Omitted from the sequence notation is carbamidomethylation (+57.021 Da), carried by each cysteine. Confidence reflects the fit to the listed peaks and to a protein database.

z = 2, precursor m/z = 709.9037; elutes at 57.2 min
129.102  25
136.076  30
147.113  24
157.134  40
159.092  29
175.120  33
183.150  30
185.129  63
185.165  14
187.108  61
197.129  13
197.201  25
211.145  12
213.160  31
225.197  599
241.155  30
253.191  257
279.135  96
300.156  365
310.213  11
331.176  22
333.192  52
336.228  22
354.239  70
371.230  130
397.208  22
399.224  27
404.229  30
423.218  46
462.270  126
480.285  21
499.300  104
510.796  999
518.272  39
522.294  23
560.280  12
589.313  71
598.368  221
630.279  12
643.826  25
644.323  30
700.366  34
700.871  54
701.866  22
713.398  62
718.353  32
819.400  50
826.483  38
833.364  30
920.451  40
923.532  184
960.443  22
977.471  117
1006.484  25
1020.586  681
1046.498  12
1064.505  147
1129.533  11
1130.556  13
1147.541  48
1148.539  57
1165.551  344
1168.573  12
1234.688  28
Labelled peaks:
| m/z | ion |
|---|---|
| 157.134 | a(2)+ |
| 175.120 | y(1)+ |
| 183.150 | internal PL-CO |
| 185.129 | b(2)+ |
| 197.129 | internal VP |
| 211.145 | internal PL |
| 300.156 | b(3)+ |
| 371.230 | a(4)+ |
| 399.224 | b(4)+ |
| 462.270 | y(8)++ |
| 499.300 | y(4)+ |
| 510.796 | y(9)++ |
| 522.294 | internal PPLDV |
| 598.368 | y(5)+ |
| 713.398 | y(6)+ |
| 826.483 | y(7)+ |
| 923.532 | y(8)+ |
| 1020.586 | y(9)+ |
| 1234.688 | y(11)+ |
Proposed sequence: IADVPPLDVPVQR (very strong)
Chemical formula: C64H107N17O19; Monoisotopic mass: 1417.7929 Da; Error: -0.0 ppm; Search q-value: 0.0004; Observed mass: 1417.793 Da; Stretches of unproven order: I1-A2, P10-Q12

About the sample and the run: Peptides were produced with trypsin as the protease. Mass spectrometer Q Exactive, fragmentation HCD.